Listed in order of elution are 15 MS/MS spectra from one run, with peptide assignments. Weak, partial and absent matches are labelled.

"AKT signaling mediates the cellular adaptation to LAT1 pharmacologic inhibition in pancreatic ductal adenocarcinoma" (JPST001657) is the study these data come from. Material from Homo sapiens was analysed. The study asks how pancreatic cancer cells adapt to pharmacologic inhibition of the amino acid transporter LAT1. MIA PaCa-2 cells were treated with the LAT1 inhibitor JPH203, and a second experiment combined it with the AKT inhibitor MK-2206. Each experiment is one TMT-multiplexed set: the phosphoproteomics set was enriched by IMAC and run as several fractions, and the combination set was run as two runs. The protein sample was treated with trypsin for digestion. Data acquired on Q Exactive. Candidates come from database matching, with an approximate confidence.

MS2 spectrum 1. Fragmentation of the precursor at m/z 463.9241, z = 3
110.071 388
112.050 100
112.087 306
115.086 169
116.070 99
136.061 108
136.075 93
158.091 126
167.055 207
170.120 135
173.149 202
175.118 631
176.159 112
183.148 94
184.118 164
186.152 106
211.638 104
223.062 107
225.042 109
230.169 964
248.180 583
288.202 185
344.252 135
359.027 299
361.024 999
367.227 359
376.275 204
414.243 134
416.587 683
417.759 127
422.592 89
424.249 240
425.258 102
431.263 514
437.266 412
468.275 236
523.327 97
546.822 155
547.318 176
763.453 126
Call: (+229.16)-HTPLRTS(+79.97)LR
Confidence: 65%
Not ruled out: (+229.16)-HTPLRT(+79.97)SLR (prob. 35%)
The fragments leave the site open.
Annotation, taking the likeliest candidate:
immonium H 110.071
immonium R-NH3 112.087
y1-NH3 158.091
y1 175.118
b1++ 184.118
cleaved tag 230.169
y2 288.202
b1 367.227
b5++ 417.759
prec-H3PO4+++ 431.263
b2 468.275
b3-H2O 547.318

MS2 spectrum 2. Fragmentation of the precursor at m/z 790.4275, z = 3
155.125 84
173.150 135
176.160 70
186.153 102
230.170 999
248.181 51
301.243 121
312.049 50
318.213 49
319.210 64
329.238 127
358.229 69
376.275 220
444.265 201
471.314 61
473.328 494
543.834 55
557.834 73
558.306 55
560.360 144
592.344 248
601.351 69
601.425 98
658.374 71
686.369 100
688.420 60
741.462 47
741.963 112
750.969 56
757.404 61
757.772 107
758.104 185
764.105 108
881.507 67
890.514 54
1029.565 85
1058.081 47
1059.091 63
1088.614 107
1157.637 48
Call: (+229.16)-VDNQAK(+229.16)S(+79.97)PTTTQSPK(+229.16)
Confidence: 98%
Not ruled out: none found
Modified residues: a TMT 6/10/11-plex tag on the N-terminus, a TMT 6/10/11-plex tag on K6, phosphorylation on S7 and a TMT 6/10/11-plex tag on K15 | Calculated mass: 2368.2608 Da | Order taken from the database: P8-T9
Annotation:
cleaved tag 230.170
a1 301.243
b1 329.238
y1 376.275
b2 444.265
y2 473.328
b6++ 557.834
b3 558.306
y3 560.360
b7-H3PO4++ 592.344
a4 658.374
b4 686.369
y4 688.420
b5 757.404
prec-H3PO4+++ 757.772
prec-H3PO4+++ isotope 758.104
y6 890.514
y8 1088.614
y9-H3PO4 1157.637

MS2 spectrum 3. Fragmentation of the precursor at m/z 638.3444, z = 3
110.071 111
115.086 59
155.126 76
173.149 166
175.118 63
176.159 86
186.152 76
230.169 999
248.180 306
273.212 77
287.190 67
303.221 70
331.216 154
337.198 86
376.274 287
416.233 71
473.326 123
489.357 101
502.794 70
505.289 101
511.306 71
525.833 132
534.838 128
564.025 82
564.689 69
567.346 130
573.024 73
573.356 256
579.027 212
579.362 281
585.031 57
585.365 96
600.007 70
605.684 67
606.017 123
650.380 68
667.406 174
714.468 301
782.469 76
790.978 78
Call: (+229.16)-TPRT(+79.97)PRT(+79.97)PQLK(+229.16)
Confidence: 95%
Not ruled out: none found
Modified residues: a TMT 6/10/11-plex tag on the N-terminus, phosphorylation on T4, phosphorylation on T7 and a TMT 6/10/11-plex tag on K11 | Calculated mass: 1912.0102 Da | Order taken from the database: P2-T7, P8-Q9
Annotation:
cleaved tag 230.169
a1 303.221
b1 331.216
y1 376.274
y2 489.357
y7-H3PO4++ 525.833
b3-NH3 567.346
prec-H3PO4+++ 605.684
prec-H3PO4+++ isotope 606.017
b4-H3PO4 667.406
y4 714.468

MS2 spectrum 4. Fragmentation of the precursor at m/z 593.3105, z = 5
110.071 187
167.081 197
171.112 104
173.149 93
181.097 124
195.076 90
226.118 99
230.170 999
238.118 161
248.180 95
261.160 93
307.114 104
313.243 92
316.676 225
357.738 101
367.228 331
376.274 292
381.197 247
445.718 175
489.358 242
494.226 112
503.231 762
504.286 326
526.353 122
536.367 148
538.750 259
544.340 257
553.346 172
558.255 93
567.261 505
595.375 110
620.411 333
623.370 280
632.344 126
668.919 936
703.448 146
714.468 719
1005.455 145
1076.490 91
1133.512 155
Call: (+229.16)-HHQEEDAGPTQPS(+79.97)PAK(+229.16)PQLK(+229.16)
Confidence: 85%
Not ruled out: anything else (prob. 15%)
Modified residues: a TMT 6/10/11-plex tag on the N-terminus, phosphorylation on S13, a TMT 6/10/11-plex tag on K16 and a TMT 6/10/11-plex tag on K20 | Calculated mass: 2961.5318 Da | Order taken from the database: P9-S13, P14-A15, P17-Q18
Annotation:
immonium H 110.071
int QP 226.118
cleaved tag 230.170
b3++ 316.676
y4++ 357.738
b1 367.228
y1 376.274
b4++ 381.197
b5++ 445.718
y2 489.358
b6-H2O++ 494.226
b6++ 503.231
b2 504.286
int PAK(+229.16) 526.353
y5++ 536.367
b7++ 538.750
b8-H2O++ 558.255
b8++ 567.261
y7++ 620.411
b3 632.344
y9-H3PO4++ 703.448
y4 714.468
b6 1005.455
b7 1076.490
b8 1133.512

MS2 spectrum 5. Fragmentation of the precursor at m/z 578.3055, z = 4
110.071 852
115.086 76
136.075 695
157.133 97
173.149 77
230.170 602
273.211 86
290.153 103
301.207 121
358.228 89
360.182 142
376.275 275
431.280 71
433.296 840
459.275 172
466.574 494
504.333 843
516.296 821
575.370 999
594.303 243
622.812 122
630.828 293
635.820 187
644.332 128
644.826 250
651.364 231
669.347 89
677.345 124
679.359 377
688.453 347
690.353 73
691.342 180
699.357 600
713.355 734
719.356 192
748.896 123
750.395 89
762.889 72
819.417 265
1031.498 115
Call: (+229.16)-AGTGYAS(+79.97)PDRTHVLAAGK(+229.16)
Confidence: 99%
Not ruled out: none found
Modified residues: a TMT 6/10/11-plex tag on the N-terminus, phosphorylation on S7 and a TMT 6/10/11-plex tag on K18 | Calculated mass: 2309.1935 Da | Order taken from the database: S7-V13
Annotation:
immonium H 110.071
immonium Y 136.075
cleaved tag 230.170
a1 273.211
b1 301.207
b2 358.228
y1 376.275
a3 431.280
y2 433.296
b3 459.275
y3 504.333
b4 516.296
y4 575.370
b10-H3PO4++ 594.303
b11-H3PO4++ 644.826
a5 651.364
b5 679.359
y5 688.453
b12-H3PO4++ 713.355
b6 750.395
b13-H3PO4++ 762.889
b7-H3PO4 819.417
b9-H3PO4 1031.498

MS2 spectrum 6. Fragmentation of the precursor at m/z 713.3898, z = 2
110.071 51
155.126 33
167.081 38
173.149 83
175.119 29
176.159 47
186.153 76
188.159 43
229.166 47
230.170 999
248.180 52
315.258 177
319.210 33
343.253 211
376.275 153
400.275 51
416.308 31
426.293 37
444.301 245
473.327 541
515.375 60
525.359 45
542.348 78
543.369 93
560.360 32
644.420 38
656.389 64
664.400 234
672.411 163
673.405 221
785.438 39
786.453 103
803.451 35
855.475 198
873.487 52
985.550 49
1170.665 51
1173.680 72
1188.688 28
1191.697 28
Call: (+229.16)-LTVENS(+79.97)PK(+229.16)
Confidence: 99%
Not ruled out: none found
Modified residues: a TMT 6/10/11-plex tag on the N-terminus, phosphorylation on S6 and a TMT 6/10/11-plex tag on K8 | Calculated mass: 1424.7682 Da | Order taken from the database: none
Annotation:
cleaved tag 230.170
a1 315.258
b1 343.253
y1 376.275
a2 416.308
b2-H2O 426.293
b2 444.301
y2 473.327
a3 515.375
b3-H2O 525.359
y3-H3PO4 542.348
b3 543.369
a4 644.420
y4-H3PO4 656.389
prec-H3PO4++ 664.400
b4 672.411
y5-H3PO4 785.438
b5 786.453
b6-H3PO4 855.475
y7-H3PO4 985.550

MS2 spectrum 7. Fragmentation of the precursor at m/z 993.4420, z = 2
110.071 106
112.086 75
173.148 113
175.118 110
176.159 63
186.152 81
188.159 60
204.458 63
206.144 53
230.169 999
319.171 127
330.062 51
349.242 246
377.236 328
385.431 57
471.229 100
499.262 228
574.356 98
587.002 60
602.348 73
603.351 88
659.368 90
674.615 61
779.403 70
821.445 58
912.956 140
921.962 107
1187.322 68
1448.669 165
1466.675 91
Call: (+229.16)-FPQGPPSQM(+15.99)GS(+79.97)PMGSR
Confidence: 55%
Not ruled out: (+229.16)-FPQGPPS(+79.97)QM(+15.99)GSPMGSR (prob. 20%); (+229.16)-FPQGPPS(+79.97)QMGSPM(+15.99)GSR (prob. 10%)
The fragments leave the site open.
Annotation, taking the likeliest candidate:
immonium R-NH3 112.086
y1 175.118
cleaved tag 230.169
y3 319.171
a1 349.242
b1 377.236
a3 574.356
b3 602.348
b4 659.368

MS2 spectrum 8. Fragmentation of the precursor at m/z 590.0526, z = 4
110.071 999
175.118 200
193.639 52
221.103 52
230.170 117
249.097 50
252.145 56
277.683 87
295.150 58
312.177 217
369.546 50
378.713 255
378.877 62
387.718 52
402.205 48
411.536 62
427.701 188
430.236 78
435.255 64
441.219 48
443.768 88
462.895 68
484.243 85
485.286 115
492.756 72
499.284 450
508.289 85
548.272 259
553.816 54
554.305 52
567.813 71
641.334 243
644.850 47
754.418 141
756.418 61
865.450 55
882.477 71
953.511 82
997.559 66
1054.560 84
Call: (+229.16)-RVS(+79.97)SDLQHATAQLSLEHR
Confidence: 90%
Not ruled out: (+229.16)-RVSS(+79.97)DLQHATAQLSLEHR (prob. 10%)
The fragments leave the site open.
Modified residues: a TMT 6/10/11-plex tag on the N-terminus and phosphorylation on S3 | Calculated mass: 2356.1852 Da | Order taken from the database: V2-D5
Annotation, taking the likeliest candidate:
immonium H 110.071
y1 175.118
b1++ 193.639
cleaved tag 230.170
y6+++ 252.145
b3-H3PO4++ 277.683
y2-NH3 295.150
y2 312.177
b5-H3PO4++ 378.713
b8+++ 411.536
b5++ 427.701
b6-H3PO4++ 435.255
y3 441.219
b6++ 484.243
b7-H3PO4++ 499.284
b7++ 548.272
y4 554.305
b8-H3PO4++ 567.813
y5 641.334
y6 754.418
b5-H3PO4 756.418
y7-NH3 865.450
y7 882.477
y8 953.511
b7-H3PO4 997.559
y9 1054.560

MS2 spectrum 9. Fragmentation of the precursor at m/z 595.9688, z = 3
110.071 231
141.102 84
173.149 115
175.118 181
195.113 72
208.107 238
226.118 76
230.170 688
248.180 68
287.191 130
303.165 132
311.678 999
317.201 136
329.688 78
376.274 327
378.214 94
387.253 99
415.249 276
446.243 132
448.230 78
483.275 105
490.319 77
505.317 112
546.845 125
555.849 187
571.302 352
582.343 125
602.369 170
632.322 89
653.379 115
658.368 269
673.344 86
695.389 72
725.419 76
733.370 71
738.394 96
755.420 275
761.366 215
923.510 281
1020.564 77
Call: (+229.16)-GQSS(+79.97)PPPAPPIC(+57.02)LR
Confidence: 70%
Not ruled out: (+229.16)-GQS(+79.97)SPPPAPPIC(+57.02)LR (prob. 30%)
The fragments leave the site open.
Annotation, taking the likeliest candidate:
y1 175.118
cleaved tag 230.170
b1 287.191
y5++ 329.688
y6++ 378.214
a2 387.253
b2 415.249
y3 448.230
b4-H3PO4 571.302
y5 658.368
y6-NH3 738.394
y6 755.420
y8 923.510
y9 1020.564

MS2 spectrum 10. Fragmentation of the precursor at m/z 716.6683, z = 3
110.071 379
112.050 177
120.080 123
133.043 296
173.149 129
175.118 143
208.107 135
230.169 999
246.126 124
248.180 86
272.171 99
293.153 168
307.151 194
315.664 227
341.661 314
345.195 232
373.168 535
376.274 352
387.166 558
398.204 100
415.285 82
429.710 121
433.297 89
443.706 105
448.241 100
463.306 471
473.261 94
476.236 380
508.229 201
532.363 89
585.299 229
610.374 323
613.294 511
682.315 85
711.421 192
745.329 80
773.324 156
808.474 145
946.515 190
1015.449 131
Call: (+229.16)-DMHC(+57.02)LEASS(+79.97)PTFSK(+229.16)
Confidence: 75%
Not ruled out: (+229.16)-DMHC(+57.02)LEAS(+79.97)SPTFSK(+229.16) (prob. 25%)
The fragments leave the site open.
Annotation, taking the likeliest candidate:
immonium H 110.071
immonium F 120.080
immonium C(cam) 133.043
cleaved tag 230.169
b3++ 307.151
b1 345.195
y1 376.274
b4++ 387.166
b5++ 443.706
a2 448.241
y2 463.306
b2 476.236
b6++ 508.229
a3 585.299
y3 610.374
b3 613.294
y4 711.421
a4 745.329
b4 773.324
y5 808.474
b6 1015.449

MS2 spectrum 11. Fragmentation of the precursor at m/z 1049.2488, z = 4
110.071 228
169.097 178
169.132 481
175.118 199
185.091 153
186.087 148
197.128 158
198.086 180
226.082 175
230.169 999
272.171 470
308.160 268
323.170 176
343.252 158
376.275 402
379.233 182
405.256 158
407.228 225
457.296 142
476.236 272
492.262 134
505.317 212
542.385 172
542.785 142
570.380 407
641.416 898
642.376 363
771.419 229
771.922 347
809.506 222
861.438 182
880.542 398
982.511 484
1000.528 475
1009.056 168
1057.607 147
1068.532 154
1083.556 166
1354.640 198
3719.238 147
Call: (+229.16)-LNLAPAATTSNEPSGNNPPTHLSLDPTNAENTASQS(+79.97)PR
Confidence: 45%
Not ruled out: (+229.16)-LNLAPAATTSNEPSGNNPPTHLSLDPTNAENTAS(+79.97)QSPR (prob. 5%); anything else (prob. 50%)
The fragments leave the site open.
Annotation, taking the likeliest candidate:
immonium H 110.071
y1 175.118
cleaved tag 230.169
y2 272.171
b1 343.252
b2 457.296
a3 542.385
b3 570.380
b4 641.416
b6 809.506
b7 880.542
y13-H3PO4 1354.640

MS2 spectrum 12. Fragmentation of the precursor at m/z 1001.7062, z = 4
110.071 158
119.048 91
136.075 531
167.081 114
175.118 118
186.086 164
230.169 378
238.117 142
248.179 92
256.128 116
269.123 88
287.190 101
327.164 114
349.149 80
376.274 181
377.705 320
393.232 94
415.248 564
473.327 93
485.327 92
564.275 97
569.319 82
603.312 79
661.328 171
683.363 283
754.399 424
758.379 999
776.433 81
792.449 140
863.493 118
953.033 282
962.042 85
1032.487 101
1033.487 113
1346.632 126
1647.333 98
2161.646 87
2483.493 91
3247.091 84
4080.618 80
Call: (+229.16)-GQPGNAYDGAGQPSAAYLSMSQGAVANANST(+79.97)PPPYER
Confidence: 50%
Not ruled out: (+229.16)-GQPGNAYDGAGQPSAAYLSMSQGAVANANS(+79.97)TPPPYER (prob. 20%); (+229.16)-GQPGNAYDGAGQPSAAY(+79.97)LSMSQGAVANANSTPPPYER (prob. 5%); anything else (prob. 25%)
The fragments leave the site open.
Annotation, taking the likeliest candidate:
immonium Y 136.075
y1 175.118
int NA 186.086
cleaved tag 230.169
int PSA-H2O 238.117
int PSA 256.128
int PGN 269.123
b1 287.190
int PSAA 327.164
int NAY 349.149
b2 415.248
y4 564.275
b4 569.319
int PSAAYL 603.312
y5 661.328
b5 683.363
b6 754.399
y6 758.379
b8 1032.487
b8 isotope 1033.487

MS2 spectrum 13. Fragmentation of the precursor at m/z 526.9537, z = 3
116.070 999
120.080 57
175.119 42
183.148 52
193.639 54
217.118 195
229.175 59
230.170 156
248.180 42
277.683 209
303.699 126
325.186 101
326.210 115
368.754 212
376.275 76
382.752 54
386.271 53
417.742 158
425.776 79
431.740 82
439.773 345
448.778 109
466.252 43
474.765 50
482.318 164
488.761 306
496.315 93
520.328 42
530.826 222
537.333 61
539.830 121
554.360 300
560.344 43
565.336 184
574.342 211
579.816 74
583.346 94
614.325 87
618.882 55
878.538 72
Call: (+229.16)-RVS(+79.97)PLNLSSVTP
Confidence: 99%
Not ruled out: none found
Modified residues: a TMT 6/10/11-plex tag on the N-terminus and phosphorylation on S3 | Calculated mass: 1577.8381 Da | Order taken from the database: V2-L5, L7-V10
Annotation:
y1 116.070
b1++ 193.639
y2 217.118
cleaved tag 230.170
b3-H3PO4++ 277.683
int PLN 325.186
b4-H3PO4++ 326.210
b5-H3PO4++ 382.752
b1 386.271
b5++ 431.740
b6-H3PO4++ 439.773
b6++ 488.761
b7-H3PO4++ 496.315
b8-H3PO4++ 539.830
b3-H3PO4 554.360
b8-H2O++ 579.816
b9-H3PO4++ 583.346
b6-H3PO4 878.538

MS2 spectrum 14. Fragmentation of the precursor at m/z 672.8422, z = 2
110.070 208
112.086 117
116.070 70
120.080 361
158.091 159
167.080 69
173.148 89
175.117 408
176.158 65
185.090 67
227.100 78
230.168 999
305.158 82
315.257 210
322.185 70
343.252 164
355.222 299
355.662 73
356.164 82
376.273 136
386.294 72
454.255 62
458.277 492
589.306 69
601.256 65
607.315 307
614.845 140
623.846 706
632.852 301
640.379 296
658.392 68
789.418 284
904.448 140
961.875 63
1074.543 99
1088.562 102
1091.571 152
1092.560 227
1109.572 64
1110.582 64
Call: (+229.16)-IDIS(+79.97)PSTFR
Confidence: 90%
Not ruled out: (+229.16)-IDISPS(+79.97)TFR (prob. 5%)
The fragments leave the site open.
Modified residues: a TMT 6/10/11-plex tag on the N-terminus and phosphorylation on S4 | Calculated mass: 1343.6689 Da | Order taken from the database: I3-S4, P5-T7
Annotation, taking the likeliest candidate:
immonium R-NH3 112.086
immonium F 120.080
y1-NH3 158.091
int PS-H2O 167.080
y1 175.117
int PS 185.090
cleaved tag 230.168
y2-NH3 305.158
a1 315.257
y2 322.185
b1 343.252
b2 458.277
y5-H2O 589.306
y5 607.315
prec-H3PO4++ 623.846
b4-H3PO4 640.379
y7-H3PO4 789.418

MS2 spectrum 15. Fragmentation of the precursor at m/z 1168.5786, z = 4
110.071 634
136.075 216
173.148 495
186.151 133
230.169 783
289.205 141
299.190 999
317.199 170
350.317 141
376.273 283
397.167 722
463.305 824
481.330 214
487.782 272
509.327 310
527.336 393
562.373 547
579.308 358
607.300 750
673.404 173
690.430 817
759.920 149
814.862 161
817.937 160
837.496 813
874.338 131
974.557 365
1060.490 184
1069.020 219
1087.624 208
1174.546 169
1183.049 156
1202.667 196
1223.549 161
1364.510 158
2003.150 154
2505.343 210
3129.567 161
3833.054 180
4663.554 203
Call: (+229.16)-S(+79.97)PLPPEEEAK(+229.16)DEEEDQTLVNLDTYTSDLHFQVSK(+229.16)
Confidence: 90%
Not ruled out: none found
Modified residues: a TMT 6/10/11-plex tag on the N-terminus, phosphorylation on S1, a TMT 6/10/11-plex tag on K10 and a TMT 6/10/11-plex tag on K34 | Calculated mass: 4670.2773 Da | Order taken from the database: P2-L3, P4-S26, D27-L28
Annotation:
immonium H 110.071
immonium Y 136.075
cleaved tag 230.169
y1 376.273
b1 397.167
y2 463.305
y6++ 487.782
b3-H3PO4 509.327
y3 562.373
a3 579.308
b3 607.300
y4-NH3 673.404
y4 690.430
b10-H3PO4++ 759.920
y5 837.496
y6 974.557
y8 1202.667
b17-NH3++ 1223.549